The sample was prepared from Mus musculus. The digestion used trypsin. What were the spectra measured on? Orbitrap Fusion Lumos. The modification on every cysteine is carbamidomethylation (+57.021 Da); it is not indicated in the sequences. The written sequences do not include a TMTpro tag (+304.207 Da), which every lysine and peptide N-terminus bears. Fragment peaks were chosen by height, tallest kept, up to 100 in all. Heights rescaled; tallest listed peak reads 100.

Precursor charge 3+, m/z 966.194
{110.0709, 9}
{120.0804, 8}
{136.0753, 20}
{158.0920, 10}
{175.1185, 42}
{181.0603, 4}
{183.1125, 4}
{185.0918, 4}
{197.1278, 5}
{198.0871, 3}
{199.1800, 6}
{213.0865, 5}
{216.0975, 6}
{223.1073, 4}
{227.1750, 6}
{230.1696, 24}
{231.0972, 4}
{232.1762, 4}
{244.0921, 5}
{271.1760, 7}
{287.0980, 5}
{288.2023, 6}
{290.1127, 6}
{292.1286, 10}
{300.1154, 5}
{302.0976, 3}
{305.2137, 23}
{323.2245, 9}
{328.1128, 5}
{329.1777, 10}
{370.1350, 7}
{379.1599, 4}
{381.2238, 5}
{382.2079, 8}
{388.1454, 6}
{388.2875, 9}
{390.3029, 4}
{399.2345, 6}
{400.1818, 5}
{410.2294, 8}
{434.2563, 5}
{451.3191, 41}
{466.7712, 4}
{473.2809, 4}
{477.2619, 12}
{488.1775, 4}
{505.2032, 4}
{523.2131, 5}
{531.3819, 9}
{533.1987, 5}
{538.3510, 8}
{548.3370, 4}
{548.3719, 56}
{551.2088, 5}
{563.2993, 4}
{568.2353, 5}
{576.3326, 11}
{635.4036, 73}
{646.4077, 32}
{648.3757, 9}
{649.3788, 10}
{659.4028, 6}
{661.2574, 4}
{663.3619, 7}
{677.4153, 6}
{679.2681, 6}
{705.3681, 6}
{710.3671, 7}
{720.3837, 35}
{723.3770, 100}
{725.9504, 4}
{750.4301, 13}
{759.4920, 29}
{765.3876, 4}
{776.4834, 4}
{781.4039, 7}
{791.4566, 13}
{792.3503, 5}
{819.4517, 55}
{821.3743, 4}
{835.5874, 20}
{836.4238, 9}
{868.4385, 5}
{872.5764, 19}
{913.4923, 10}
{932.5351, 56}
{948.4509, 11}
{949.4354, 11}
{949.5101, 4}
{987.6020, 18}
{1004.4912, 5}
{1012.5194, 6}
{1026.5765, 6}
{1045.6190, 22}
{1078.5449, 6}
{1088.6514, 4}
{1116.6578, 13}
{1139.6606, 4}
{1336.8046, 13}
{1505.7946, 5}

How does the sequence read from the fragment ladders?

The precursor has m/z 966.194 and charge 3+, which gives a neutral mass of 2895.560 Da.

Take water plus a proton (19.018) as the start and read the y series from the C-terminus:
y1 451.3191: +432.3013 = K(+304.21)
y2 538.3510: +87.0319 = S
y3 635.4036: +97.0526 = P
y4 750.4301: +115.0265 = D
y5 913.4923: +163.0622 = Y
y6 1026.5765: +113.0842 = L/I
y7 1139.6606: +113.0841 = L/I
From the last y ion up to MH+: 1756.91 = a gap, left open

b ladder, starting at 1.007 for a proton, read from the N-terminus:
b2 477.2619: +476.2546 = a gap that could be D + G, after taking off the terminal +304.21
b3 576.3326: +99.0707 = V
b4 663.3619: +87.0293 = S
b5 720.3837: +57.0218 = G
b6 819.4517: +99.0680 = V
b7 932.5351: +113.0834 = L/I
b8 1045.6190: +113.0839 = L/I
b9 1116.6578: +71.0388 = A

Between the cleavages of b 1116.6578 and y 1139.6606, by the precursor mass: 641.26 = a gap, left open

Partial sequence: [476.2546 Da]VSGVLLA[641.26 Da]LLYDPSK. Any L could be I.

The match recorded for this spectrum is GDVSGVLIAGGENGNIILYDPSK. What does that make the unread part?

- (tmtpro)-GD: calculated 476.256, observed 476.2546
- GGENGNI: calculated 641.277, observed 641.26
Its calculated mass is 2895.584 Da, and the precursor gives 2895.560.

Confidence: fairly confident
Annotation: 136.0753 = immonium Y, 244.0921 = internal GGE, 305.2137 = cleaved tag, 451.3191 = y1, 477.2619 = b2, 538.3510 = y2, 548.3370 = a3, 576.3326 = b3, 635.4036 = y3, 663.3619 = b4, 720.3837 = b5, 750.4301 = y4, 791.4566 = a6, 819.4517 = b6, 913.4923 = y5, 932.5351 = b7, 1026.5765 = y6, 1045.6190 = b8, 1116.6578 = b9, 1139.6606 = y7